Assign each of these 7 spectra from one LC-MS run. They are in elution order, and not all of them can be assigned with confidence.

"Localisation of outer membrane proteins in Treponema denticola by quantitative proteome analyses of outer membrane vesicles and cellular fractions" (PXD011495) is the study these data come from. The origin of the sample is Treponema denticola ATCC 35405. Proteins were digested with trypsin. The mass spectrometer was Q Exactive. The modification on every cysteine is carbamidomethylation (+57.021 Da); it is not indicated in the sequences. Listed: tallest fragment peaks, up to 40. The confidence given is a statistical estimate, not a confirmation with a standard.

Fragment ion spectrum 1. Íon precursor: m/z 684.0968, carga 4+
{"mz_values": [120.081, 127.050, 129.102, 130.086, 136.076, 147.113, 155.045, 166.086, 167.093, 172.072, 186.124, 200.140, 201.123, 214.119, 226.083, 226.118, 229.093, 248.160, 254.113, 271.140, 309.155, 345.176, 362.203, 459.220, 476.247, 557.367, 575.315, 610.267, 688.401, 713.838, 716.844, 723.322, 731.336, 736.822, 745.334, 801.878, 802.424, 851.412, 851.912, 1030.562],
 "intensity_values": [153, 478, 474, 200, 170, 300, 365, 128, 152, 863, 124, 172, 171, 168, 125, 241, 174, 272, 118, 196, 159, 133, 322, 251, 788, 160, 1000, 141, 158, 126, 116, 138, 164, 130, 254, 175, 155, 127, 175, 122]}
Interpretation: GNVM[Oxidation]LAHNAENQGHLVVENIVNNTK isolated at M+2
Probability correct: 80%
Close rivals: none
Peak labels:
- y(1)-H2O, 129.102
- y(1)-NH3, 130.086
- y(1), 147.113
- b(2)-NH3, 155.045
- b(2), 172.072
- int. NV-CO, 186.124
- int. NV, 214.119
- int. NN, 229.093
- y(2), 248.160
- b(3)-NH3, 254.113
- b(3), 271.140
- y(3)-NH3, 345.176
- y(3), 362.203
- y(4)-NH3, 459.220
- y(4), 476.247
- y(5), 575.315
- y(6), 688.401
- b(14)-NH3^2, 736.822
- b(14)^2, 745.334
- b(15)^2, 801.878
- b(16)^2, 851.412
- b(16)^2 iso1, 851.912
- y(9), 1030.562

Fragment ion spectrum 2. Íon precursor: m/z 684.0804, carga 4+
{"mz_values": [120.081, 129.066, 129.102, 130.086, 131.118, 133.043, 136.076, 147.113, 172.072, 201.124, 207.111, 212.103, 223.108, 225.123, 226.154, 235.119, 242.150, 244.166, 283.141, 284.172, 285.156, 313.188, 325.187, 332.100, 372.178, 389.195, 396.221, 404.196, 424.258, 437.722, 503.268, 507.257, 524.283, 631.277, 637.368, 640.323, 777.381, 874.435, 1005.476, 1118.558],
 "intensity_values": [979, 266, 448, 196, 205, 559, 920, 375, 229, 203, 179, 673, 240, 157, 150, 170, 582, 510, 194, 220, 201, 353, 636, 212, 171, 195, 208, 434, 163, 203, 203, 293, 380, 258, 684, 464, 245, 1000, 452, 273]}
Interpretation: LQAPNLVECSGCGNLIMPHHVCPK isolated at M+2
Probability correct: 98%
Close rivals: none
Elemental formula: C115H187N35O34S4 | Residues whose order the peaks leave open: L1-Q2, P4-N5, V7-L15
Peak labels:
- y(1)-H2O, 129.102
- y(1)-NH3, 130.086
- immonium C(cam), 133.043
- y(1), 147.113
- int. GN, 172.072
- int. PN, 212.103
- b(2)-NH3, 225.123
- y(2)-H2O, 226.154
- int. PH, 235.119
- b(2), 242.150
- y(2), 244.166
- int. APN, 283.141
- int. GNL, 285.156
- b(3), 313.188
- int. PNL, 325.187
- int. CGN, 332.100
- int. PHH, 372.178
- y(6)^2, 389.195
- int. APNL, 396.221
- y(3), 404.196
- int. PNLV, 424.258
- y(7)^2, 437.722
- y(4), 503.268
- b(5)-NH3, 507.257
- b(5), 524.283
- int. PHHVC, 631.277
- b(6), 637.368
- y(5), 640.323
- y(6), 777.381
- y(7), 874.435
- y(8), 1005.476
- y(9), 1118.558

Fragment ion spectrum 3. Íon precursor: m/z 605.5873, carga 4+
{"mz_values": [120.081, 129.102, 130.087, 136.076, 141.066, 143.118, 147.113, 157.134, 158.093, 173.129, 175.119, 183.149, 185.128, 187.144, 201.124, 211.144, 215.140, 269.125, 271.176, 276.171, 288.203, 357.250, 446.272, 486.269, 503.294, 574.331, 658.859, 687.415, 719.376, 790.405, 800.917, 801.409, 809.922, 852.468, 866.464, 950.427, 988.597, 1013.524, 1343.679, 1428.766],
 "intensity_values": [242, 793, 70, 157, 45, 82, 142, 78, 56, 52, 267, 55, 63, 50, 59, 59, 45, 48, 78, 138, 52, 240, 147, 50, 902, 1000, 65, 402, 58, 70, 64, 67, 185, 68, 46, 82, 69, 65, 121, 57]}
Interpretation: FKGSSVLLRPACSGTGIIAGGTIR isolated at M+1
Probability correct: 90%
Close rivals: none
Elemental formula: C105H180N32O31S | Residues whose order the peaks leave open: F1-K2, G3-R9, P10-C12, S13-G16, G21-T22
Peak labels:
- immonium F, 120.081
- int. IA-CO, 157.134
- y(1)-NH3, 158.093
- y(1), 175.119
- int. IA, 185.128
- int. TI-CO, 187.144
- int. TI, 215.140
- y(2)-NH3, 271.176
- b(2), 276.171
- y(2), 288.203
- y(4), 446.272
- y(5)-NH3, 486.269
- y(5), 503.294
- y(6), 574.331
- b(12)^2, 658.859
- y(7), 687.415
- b(16)-H2O^2, 800.917
- b(16)-NH3^2, 801.409
- b(16)^2, 809.922
- b(17)^2, 866.464
- b(9), 988.597

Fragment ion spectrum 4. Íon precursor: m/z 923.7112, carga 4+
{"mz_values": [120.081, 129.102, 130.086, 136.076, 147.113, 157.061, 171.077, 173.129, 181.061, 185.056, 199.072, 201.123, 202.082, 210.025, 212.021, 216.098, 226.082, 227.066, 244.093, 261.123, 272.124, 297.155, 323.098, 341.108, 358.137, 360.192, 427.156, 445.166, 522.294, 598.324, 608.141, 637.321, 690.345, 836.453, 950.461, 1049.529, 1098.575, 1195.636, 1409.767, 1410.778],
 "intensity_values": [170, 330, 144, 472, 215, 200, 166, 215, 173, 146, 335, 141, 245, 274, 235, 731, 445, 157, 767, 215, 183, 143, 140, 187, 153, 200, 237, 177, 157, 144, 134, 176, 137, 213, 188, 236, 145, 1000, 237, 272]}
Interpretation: NENSITTSIEYNKNYSNGHITIPYVAKDEFVK isolated at M+3
Probability correct: 80%
Close rivals: NENSITTSIEYNKNYSN[Deamidated]GHITIPYVAKDEFVK isolated at M+2 [5%]
A deamidated peptide is hard to tell from a heavier isotope of the unmodified one.
Peak labels under the best match:
- immonium F, 120.081
- y(1)-H2O, 129.102
- y(1)-NH3, 130.086
- immonium Y, 136.076
- y(1), 147.113
- int. SI-CO, 173.129
- int. SI, 201.123
- int. NS, 202.082
- a(2), 216.098
- b(2)-H2O, 226.082
- b(2)-NH3, 227.066
- b(2), 244.093
- int. PY, 261.123
- b(3)-NH3, 341.108
- b(3), 358.137
- int. PYV, 360.192
- b(4)-H2O, 427.156
- b(4), 445.166
- y(4), 522.294
- y(10)^2, 598.324
- y(5), 637.321
- y(7), 836.453
- y(9), 1098.575
- y(10), 1195.636
- y(12), 1409.767
- y(12) iso1, 1410.778

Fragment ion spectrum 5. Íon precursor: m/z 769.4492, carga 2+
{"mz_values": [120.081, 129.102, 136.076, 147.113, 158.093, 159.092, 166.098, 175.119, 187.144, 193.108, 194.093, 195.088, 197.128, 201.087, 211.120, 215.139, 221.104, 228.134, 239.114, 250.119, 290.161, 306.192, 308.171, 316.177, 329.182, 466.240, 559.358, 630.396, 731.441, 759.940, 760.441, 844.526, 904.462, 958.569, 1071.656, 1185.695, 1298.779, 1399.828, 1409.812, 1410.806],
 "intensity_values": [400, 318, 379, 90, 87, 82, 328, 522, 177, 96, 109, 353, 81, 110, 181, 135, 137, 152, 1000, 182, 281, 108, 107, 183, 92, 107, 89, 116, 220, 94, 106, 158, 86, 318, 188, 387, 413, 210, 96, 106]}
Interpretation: HTINLNLTAGTLLR isolated at M+1
Probability correct: 99%
Close rivals: none
Elemental formula: C67H117N21O20 | Residues whose order the peaks leave open: G10-L13
Peak labels:
- y(1)-NH3, 158.093
- y(1), 175.119
- int. TI-CO, 187.144
- int. TI-H2O, 197.128
- a(2), 211.120
- int. TI, 215.139
- b(2)-H2O, 221.104
- int. IN, 228.134
- b(2), 239.114
- int. TIN, 329.182
- b(4), 466.240
- y(5), 559.358
- y(6), 630.396
- y(7), 731.441
- precursor-H2O^2, 759.940
- precursor-NH3^2, 760.441
- y(8), 844.526
- y(9), 958.569
- y(10), 1071.656
- y(11), 1185.695
- y(12), 1298.779
- y(13), 1399.828

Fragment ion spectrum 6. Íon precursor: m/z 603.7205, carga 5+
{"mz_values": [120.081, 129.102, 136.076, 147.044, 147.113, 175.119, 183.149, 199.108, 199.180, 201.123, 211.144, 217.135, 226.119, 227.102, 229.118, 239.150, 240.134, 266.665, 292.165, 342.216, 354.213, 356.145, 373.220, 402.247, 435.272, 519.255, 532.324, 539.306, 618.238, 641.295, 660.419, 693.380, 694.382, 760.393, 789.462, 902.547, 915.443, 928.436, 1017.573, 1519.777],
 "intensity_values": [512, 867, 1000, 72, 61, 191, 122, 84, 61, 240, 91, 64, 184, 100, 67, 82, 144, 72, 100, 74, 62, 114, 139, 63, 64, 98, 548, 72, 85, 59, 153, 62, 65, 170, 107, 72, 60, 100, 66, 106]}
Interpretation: YPQKPLFTDIYKPEEFDLEKPFLR isolated at M+1
Probability correct: 90%
Close rivals: none
Elemental formula: C145H213N31O39 | Residues whose order the peaks leave open: Y1-K12, P13-F16, F22-L23
Peak labels:
- immonium F, 120.081
- immonium Y, 136.076
- y(1), 175.119
- int. PL-CO, 183.149
- int. PE-CO, 199.108
- int. DI-CO, 201.123
- int. PL, 211.144
- int. PQ, 226.119
- int. PE, 227.102
- int. DI, 229.118
- y(4)^2, 266.665
- int. YK, 292.165
- int. PQK, 354.213
- int. PEE, 356.145
- y(3), 435.272
- y(4), 532.324
- int. PEEFD, 618.238
- y(5), 660.419
- y(12)^2, 760.393
- y(6), 789.462
- y(7), 902.547
- y(8), 1017.573
- y(12), 1519.777

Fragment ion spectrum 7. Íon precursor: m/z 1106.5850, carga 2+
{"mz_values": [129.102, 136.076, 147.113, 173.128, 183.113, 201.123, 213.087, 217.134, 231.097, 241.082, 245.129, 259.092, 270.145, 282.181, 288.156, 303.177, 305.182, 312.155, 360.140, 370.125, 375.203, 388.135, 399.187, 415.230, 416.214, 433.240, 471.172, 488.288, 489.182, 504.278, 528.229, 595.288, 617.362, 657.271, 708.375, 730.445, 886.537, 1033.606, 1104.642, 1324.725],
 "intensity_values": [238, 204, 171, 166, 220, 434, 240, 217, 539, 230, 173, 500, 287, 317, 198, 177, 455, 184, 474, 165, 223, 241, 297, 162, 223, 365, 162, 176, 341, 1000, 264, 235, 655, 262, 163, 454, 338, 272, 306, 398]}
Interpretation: ISVTEEEVGYAFGVIIAQSAK isolated at M+1
Probability correct: 99%
Close rivals: none
Elemental formula: C100H159N23O33 | Residues whose order the peaks leave open: I1-S2, V3-V8, G9-Y10, G13-V14, S19-A20
Peak labels:
- y(1)-H2O, 129.102
- immonium Y, 136.076
- y(1), 147.113
- a(2), 173.128
- b(2)-H2O, 183.113
- b(2), 201.123
- int. TE-H2O, 213.087
- int. TE, 231.097
- int. EE-H2O, 241.082
- int. EE, 259.092
- b(3)-H2O, 282.181
- y(3)-NH3, 288.156
- y(3), 305.182
- int. TEE, 360.140
- int. EEE-H2O, 370.125
- int. AFGV, 375.203
- int. EEE, 388.135
- y(4)-H2O, 415.230
- y(4)-NH3, 416.214
- y(4), 433.240
- int. TEEE, 489.182
- y(5), 504.278
- y(6), 617.362
- y(7), 730.445
- y(9), 886.537
- y(10), 1033.606
- y(11), 1104.642
- y(13), 1324.725